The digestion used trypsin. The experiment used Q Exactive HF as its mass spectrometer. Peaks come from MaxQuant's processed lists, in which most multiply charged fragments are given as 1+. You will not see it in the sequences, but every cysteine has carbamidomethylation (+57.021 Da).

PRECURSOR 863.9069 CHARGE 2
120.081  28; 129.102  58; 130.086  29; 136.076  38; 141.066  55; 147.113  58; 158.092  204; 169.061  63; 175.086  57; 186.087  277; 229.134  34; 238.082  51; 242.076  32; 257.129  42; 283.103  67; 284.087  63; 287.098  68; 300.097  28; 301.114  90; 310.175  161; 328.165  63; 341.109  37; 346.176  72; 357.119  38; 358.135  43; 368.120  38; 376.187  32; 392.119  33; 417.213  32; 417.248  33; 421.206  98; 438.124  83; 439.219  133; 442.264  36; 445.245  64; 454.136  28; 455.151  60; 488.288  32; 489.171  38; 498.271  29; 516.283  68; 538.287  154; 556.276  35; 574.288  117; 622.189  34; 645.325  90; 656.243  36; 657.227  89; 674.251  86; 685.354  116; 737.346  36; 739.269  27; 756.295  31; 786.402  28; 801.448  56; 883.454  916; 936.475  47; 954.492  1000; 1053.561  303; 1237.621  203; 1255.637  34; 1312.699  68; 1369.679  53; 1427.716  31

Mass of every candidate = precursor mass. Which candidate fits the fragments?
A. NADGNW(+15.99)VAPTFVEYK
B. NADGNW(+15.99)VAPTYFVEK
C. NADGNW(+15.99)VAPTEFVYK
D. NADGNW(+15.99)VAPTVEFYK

Choice A, NADGNW(+15.99)VAPTFVEYK.

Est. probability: 90%
Peak identities:
954.492 → y8
883.454 → y7
1053.561 → y9
186.087 → b2
158.092 → a2
1237.621 → y10-H2O
310.175 → y2
538.287 → y4
439.219 → y3
574.288 → int. PTFVE
685.354 → y5
421.206 → y3-H2O
301.114 → b3
657.227 → b6-NH3
674.251 → b6
346.176 → int. PTF
287.098 → int. DGN
283.103 → b3-H2O
445.245 → int. PTFV
328.165 → int. PTF-H2O
284.087 → b3-NH3
169.061 → b2-NH3
455.151 → b5-NH3
129.102 → y1-H2O
147.113 → y1
1369.679 → y11
936.475 → y8-H2O
358.135 → b4
136.076 → imm(Y)
489.171 → int. DGNW(+15.99)
341.109 → b4-NH3
656.243 → b6-H2O
737.346 → int. PTFVEY
1255.637 → y10
417.213 → int. APTF
376.187 → int. FVE
756.295 → b7-NH3
130.086 → y1-NH3
120.081 → imm(F)
786.402 → y6